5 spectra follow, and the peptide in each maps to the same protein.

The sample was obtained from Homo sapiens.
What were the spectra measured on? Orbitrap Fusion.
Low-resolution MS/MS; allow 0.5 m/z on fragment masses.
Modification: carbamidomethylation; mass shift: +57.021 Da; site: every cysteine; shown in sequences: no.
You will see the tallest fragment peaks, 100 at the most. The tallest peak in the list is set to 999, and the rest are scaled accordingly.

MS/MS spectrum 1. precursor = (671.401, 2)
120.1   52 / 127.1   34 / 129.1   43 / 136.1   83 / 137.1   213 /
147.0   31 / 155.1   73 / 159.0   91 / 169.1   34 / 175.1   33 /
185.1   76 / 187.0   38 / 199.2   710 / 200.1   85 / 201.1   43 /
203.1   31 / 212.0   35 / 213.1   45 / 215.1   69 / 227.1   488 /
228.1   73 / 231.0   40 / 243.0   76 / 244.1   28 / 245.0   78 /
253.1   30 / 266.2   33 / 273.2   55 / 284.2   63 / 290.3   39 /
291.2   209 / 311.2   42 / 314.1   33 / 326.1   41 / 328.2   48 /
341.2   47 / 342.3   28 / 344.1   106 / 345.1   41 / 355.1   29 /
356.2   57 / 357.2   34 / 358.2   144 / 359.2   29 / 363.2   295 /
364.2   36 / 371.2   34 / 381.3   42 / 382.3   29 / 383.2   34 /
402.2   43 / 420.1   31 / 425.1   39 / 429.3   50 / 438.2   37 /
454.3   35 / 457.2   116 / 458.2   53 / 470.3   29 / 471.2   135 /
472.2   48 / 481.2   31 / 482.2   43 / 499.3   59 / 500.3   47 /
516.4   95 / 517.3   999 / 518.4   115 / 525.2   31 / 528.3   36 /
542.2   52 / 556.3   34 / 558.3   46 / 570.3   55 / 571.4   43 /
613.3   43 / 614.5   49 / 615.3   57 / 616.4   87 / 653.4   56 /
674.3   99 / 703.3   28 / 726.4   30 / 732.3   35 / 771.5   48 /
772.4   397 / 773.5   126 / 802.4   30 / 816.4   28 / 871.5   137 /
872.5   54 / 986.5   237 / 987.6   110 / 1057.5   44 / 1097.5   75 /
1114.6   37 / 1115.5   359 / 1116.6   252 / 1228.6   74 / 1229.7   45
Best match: ILEDVVGVPEK[Label:13C(6)15N(2)]K[Label:13C(6)15N(2)] 99%
Matched peaks: 137.1 (y1-H2O), 155.1 (y1), 199.2 (a2), 227.1 (b2), 273.2 (y2-H2O), 291.2 (y2), 328.2 (a3), 356.2 (b3), 402.2 (y3-H2O), 471.2 (b4), 472.2 (b4 isotope), 499.3 (y4-H2O), 517.3 (y4), 518.4 (y4 isotope), 542.2 (a5), 570.3 (b5), 616.4 (y5), 726.4 (b7), 772.4 (y7), 773.5 (y7 isotope), 871.5 (y8), 872.5 (y8 isotope), 986.5 (y9), 987.6 (y9 isotope), 1097.5 (y10-H2O), 1115.5 (y10), 1116.6 (y10 isotope), 1228.6 (y11), 1229.7 (y11 isotope)

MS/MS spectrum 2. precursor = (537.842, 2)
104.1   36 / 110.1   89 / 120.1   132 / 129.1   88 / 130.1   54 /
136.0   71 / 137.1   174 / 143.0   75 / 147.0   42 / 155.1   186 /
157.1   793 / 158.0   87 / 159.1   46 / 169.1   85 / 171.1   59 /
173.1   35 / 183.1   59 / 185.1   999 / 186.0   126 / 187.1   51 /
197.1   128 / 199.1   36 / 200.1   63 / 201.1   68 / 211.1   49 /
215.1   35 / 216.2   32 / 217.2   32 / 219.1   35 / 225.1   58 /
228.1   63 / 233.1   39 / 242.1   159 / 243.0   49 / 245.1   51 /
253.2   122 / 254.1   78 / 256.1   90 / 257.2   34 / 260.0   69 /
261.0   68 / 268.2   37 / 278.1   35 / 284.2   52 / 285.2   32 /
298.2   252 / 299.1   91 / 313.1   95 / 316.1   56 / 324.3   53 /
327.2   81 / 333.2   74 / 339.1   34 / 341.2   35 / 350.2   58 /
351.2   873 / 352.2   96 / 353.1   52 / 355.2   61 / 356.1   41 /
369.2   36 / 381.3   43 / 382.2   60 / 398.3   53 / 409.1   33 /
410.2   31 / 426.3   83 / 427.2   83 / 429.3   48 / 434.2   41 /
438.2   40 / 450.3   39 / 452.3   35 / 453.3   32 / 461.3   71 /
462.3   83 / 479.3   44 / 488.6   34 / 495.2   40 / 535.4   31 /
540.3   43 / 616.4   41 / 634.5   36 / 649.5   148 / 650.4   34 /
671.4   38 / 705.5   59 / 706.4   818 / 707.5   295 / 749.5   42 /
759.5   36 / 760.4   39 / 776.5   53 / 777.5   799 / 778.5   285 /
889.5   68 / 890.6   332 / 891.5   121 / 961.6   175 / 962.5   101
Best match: LALAGIGQPVK[Label:13C(6)15N(2)] 99%
Matched peaks: 137.1 (y1-H2O), 155.1 (y1), 157.1 (a2), 185.1 (b2), 298.2 (b3), 351.2 (y3), 352.2 (y3 isotope), 369.2 (b4), 398.3 (a5), 426.3 (b5), 461.3 (y4-H2O), 462.3 (y4-NH3), 479.3 (y4), 649.5 (y6), 650.4 (y6 isotope), 706.4 (y7), 760.4 (y8-NH3), 777.5 (y8), 778.5 (y8 isotope), 890.6 (y9), 891.5 (y9 isotope), 961.6 (y10), 962.5 (y10 isotope)

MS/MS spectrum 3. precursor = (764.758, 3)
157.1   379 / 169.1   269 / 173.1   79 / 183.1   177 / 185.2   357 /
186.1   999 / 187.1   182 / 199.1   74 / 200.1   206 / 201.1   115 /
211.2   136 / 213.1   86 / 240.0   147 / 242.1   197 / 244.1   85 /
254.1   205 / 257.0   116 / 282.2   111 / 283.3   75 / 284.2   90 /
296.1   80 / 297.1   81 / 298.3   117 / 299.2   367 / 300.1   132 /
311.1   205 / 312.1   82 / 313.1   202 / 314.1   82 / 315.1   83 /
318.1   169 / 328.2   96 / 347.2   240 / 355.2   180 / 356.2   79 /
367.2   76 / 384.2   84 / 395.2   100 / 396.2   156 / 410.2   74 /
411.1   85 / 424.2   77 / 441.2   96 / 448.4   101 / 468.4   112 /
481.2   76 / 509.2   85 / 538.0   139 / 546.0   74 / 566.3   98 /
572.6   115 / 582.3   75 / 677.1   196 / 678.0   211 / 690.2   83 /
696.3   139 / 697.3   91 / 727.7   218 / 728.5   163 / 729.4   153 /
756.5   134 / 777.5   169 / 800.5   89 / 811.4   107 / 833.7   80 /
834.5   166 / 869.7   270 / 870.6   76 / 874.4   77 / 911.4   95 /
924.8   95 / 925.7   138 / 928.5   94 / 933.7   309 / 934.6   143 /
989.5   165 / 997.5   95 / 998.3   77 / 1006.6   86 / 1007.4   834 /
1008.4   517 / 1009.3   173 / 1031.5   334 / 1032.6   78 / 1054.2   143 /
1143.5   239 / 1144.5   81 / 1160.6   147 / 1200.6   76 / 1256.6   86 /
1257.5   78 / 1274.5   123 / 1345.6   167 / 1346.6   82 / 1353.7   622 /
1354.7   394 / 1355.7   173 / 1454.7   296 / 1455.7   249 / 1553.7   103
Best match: ANLQQAIVTPLK[Label:13C(6)15N(2)]PVDNTYYK[Label:13C(6)15N(2)] 99%
Matched peaks: 186.1 (b2), 299.2 (b3), 318.1 (y2), 410.2 (b4-NH3), 481.2 (y3), 566.3 (b11-H2O^2+), 582.3 (y4), 696.3 (y5), 777.5 (y13^2+), 811.4 (y6), 869.7 (y15^2+), 933.7 (y16^2+), 997.5 (y17^2+), 1007.4 (y8), 1008.4 (y8 isotope), 1054.2 (y18^2+), 1143.5 (y9), 1144.5 (y9 isotope), 1256.6 (y10), 1257.5 (y10 isotope), 1353.7 (y11), 1354.7 (y11 isotope), 1454.7 (y12), 1455.7 (y12 isotope), 1553.7 (y13)

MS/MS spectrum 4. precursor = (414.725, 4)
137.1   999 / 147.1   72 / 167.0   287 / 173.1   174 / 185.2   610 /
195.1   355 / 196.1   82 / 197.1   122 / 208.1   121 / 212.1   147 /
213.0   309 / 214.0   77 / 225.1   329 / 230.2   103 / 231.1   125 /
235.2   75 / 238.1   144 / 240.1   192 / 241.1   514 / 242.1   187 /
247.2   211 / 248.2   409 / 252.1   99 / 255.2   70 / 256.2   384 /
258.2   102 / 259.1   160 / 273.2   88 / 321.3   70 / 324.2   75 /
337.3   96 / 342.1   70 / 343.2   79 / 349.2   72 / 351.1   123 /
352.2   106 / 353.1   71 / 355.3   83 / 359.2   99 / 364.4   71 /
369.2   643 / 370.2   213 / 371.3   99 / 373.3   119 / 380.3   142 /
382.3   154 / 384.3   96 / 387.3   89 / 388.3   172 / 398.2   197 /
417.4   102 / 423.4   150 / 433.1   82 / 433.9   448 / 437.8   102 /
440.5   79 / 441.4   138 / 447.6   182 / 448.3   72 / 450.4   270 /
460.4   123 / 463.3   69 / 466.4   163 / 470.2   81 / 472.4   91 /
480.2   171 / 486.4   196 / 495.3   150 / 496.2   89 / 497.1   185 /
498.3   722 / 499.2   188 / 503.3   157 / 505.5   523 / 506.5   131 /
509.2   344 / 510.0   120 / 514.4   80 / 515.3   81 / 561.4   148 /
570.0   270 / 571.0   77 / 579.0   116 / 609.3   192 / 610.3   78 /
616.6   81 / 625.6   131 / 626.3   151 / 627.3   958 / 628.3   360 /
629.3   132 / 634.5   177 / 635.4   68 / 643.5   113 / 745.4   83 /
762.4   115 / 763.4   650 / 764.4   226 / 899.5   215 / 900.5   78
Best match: LQEEEQK[Label:13C(6)15N(2)]K[Label:13C(6)15N(2)]EELAR[Label:13C(6)15N(4)] 99%
Matched peaks: 185.2 (y1), 225.1 (b2-NH3), 238.1 (y2-H2O), 255.2 (y6^3+), 256.2 (y2), 369.2 (y3), 370.2 (y3 isotope), 382.3 (y6^2+), 450.4 (y7^2+), 480.2 (y4-H2O), 498.3 (y4), 499.2 (y4 isotope), 514.4 (y8^2+), 515.3 (b8^2+ or y12^3+), 579.0 (y9^2+), 609.3 (y5-H2O), 627.3 (y5), 628.3 (y5 isotope), 643.5 (y10^2+), 763.4 (y6), 764.4 (y6 isotope), 899.5 (y7), 900.5 (y7 isotope)

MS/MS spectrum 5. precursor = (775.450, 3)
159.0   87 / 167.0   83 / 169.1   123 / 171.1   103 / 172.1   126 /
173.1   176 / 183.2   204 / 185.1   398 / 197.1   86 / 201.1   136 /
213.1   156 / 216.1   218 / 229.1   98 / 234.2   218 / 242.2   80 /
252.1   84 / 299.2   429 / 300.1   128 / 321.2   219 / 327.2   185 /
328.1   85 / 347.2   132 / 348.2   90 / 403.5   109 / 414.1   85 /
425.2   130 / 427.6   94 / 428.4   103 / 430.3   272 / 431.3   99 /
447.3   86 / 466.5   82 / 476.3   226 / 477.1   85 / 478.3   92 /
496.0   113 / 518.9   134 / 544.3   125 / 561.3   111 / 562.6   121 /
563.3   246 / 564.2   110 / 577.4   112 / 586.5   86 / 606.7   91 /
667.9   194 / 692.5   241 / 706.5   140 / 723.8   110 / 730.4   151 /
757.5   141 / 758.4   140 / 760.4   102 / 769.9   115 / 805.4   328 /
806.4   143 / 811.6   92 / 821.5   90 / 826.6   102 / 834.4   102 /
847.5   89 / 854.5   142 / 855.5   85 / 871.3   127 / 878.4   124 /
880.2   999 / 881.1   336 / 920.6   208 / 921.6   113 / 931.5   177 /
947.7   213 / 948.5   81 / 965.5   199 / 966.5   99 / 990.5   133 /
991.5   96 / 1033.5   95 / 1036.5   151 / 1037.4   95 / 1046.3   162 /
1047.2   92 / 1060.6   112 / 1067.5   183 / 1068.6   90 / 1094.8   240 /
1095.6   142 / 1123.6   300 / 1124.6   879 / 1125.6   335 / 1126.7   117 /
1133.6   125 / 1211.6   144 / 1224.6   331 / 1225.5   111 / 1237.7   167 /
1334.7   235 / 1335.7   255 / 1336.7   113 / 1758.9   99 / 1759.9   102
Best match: K[Label:13C(6)15N(2)]PPVK[Label:13C(6)15N(2)]PPTEPIGFDLEIEK[Label:13C(6)15N(2)]R[Label:13C(6)15N(4)] 99%
Matched peaks: 185.1 (y1), 216.1 (b2-H2O or b4^2+), 234.2 (b2), 321.2 (y2), 430.3 (b4), 496.0 (b9^2+), 544.3 (b10^2+), 563.3 (y4), 564.2 (y4 isotope), 667.9 (y11^2+), 692.5 (y5), 760.4 (b7 or b14^2+), 805.4 (y6), 806.4 (y6 isotope), 880.2 (y15^2+), 920.6 (y7), 921.6 (y7 isotope), 990.5 (b9), 991.5 (b9 isotope), 1046.3 (y18^2+), 1067.5 (y8), 1068.6 (y8 isotope), 1094.8 (y19^2+), 1124.6 (y9), 1125.6 (y9 isotope), 1237.7 (y10), 1334.7 (y11), 1758.9 (y15), 1759.9 (y15 isotope)

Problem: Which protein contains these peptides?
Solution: Targeting protein for Xklp2 (TPX2, Q9ULW0).

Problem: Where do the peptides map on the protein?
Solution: ANLQQAIVTPLKPVDNTYYK (64-83), LALAGIGQPVK (238-248), KPPVKPPTEPIGFDLEIEKR (421-440), ILEDVVGVPEKK (466-477), LQEEEQKKEELAR (694-706).

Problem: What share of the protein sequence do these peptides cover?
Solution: The sequence coverage is 76 of 747 residues, equal to 10%.